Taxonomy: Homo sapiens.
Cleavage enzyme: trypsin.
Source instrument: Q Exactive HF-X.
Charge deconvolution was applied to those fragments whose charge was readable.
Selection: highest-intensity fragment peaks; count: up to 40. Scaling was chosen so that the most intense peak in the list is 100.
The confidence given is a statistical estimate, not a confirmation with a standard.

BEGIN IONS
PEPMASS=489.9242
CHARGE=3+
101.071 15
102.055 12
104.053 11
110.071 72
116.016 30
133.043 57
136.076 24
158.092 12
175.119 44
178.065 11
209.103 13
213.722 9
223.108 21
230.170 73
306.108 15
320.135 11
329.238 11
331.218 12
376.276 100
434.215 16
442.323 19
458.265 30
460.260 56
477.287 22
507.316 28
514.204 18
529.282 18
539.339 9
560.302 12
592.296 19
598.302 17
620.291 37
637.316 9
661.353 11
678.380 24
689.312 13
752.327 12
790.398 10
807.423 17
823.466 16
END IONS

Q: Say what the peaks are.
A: 376.276 (y1), 507.316 (y2), 678.380 (y4), 807.423 (y5), 529.282 (y7++), 434.215 (int PQAH), 101.071 (Q immonium), 102.055 (E immonium), 104.053 (M immonium), 110.071 (H immonium), 230.170 (cleaved tag)

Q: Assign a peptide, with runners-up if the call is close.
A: NPQAHIEGNMK[+229.1629]
Probability: 0.99

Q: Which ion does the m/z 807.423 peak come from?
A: The peak at m/z 807.423 is y5: the last 5 residues (EGNMK), charge 1+.

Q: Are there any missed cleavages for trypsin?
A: Zero missed sites.

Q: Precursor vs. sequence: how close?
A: Theoretical m/z = 489.9240, thus error = +0.3 ppm.